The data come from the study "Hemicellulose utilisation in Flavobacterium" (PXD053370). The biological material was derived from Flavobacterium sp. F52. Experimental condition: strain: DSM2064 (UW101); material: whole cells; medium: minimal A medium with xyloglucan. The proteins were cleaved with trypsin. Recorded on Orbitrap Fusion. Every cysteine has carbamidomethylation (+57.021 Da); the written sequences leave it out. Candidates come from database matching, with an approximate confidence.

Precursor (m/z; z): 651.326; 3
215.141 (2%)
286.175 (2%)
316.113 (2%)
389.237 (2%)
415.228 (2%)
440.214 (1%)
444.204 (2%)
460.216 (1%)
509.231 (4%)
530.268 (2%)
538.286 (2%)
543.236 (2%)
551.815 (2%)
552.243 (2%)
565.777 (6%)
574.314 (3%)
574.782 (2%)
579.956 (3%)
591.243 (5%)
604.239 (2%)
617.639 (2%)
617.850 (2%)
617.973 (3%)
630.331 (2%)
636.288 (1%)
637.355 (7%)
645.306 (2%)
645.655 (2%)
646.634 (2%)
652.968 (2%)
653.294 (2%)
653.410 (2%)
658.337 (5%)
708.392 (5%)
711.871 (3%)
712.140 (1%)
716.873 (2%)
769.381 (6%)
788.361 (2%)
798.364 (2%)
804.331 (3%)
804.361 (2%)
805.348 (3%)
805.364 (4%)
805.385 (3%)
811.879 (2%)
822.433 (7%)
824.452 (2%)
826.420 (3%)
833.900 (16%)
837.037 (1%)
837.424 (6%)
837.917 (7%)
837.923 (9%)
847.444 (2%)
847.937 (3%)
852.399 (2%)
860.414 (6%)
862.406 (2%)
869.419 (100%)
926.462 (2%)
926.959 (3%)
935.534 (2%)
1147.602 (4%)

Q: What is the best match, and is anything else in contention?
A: TIAEDKM(+15.99)PDLNAFTIEK 0.99

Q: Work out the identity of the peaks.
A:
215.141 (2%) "b2"
286.175 (2%) "b3"
316.113 (2%) "AED internal"
389.237 (2%) "y3"
415.228 (2%) "unknown"
440.214 (1%) "PDLN internal"
444.204 (2%) "unknown"
460.216 (1%) "unknown"
509.231 (4%) "b9++"
530.268 (2%) "unknown"
538.286 (2%) "unknown"
543.236 (2%) "unknown"
551.815 (2%) "unknown"
552.243 (2%) "unknown"
565.777 (6%) "b10++"
574.314 (3%) "y10++"
574.782 (2%) "unknown"
579.956 (3%) "unknown"
591.243 (5%) "unknown"
604.239 (2%) "unknown"
617.639 (2%) "unknown"
617.850 (2%) "unknown"
617.973 (3%) "unknown"
630.331 (2%) "unknown"
636.288 (1%) "unknown"
637.355 (7%) "y5"
645.306 (2%) "unknown"
645.655 (2%) "prec-NH3+++"
646.634 (2%) "unknown"
652.968 (2%) "unknown"
653.294 (2%) "unknown"
653.410 (2%) "unknown"
658.337 (5%) "b6"
708.392 (5%) "y6"
711.871 (3%) "y12++"
712.140 (1%) "unknown"
716.873 (2%) "unknown"
769.381 (6%) "y13++"
788.361 (2%) "b7-NH3"
798.364 (2%) "unknown"
804.331 (3%) "unknown"
804.361 (2%) "unknown"
805.348 (3%) "unknown"
805.364 (4%) "unknown"
805.385 (3%) "b7"
811.879 (2%) "unknown"
822.433 (7%) "y7"
824.452 (2%) "unknown"
826.420 (3%) "unknown"
833.900 (16%) "y14++"
837.037 (1%) "unknown"
837.424 (6%) "y15-CH4SO++"
837.917 (7%) "unknown"
837.923 (9%) "y15-CH4SO++ iso1"
847.444 (2%) "unknown"
847.937 (3%) "unknown"
852.399 (2%) "unknown"
860.414 (6%) "y15-H2O++"
862.406 (2%) "unknown"
869.419 (100%) "y15++"
926.462 (2%) "unknown"
926.959 (3%) "unknown"
935.534 (2%) "y8"
1147.602 (4%) "y10"

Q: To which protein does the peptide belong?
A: Large ribosomal subunit protein uL11 (rplK, A0A2N9P7X7, Flavobacterium columnare), residues 114 to 130; number of other genes with the same peptide: 1.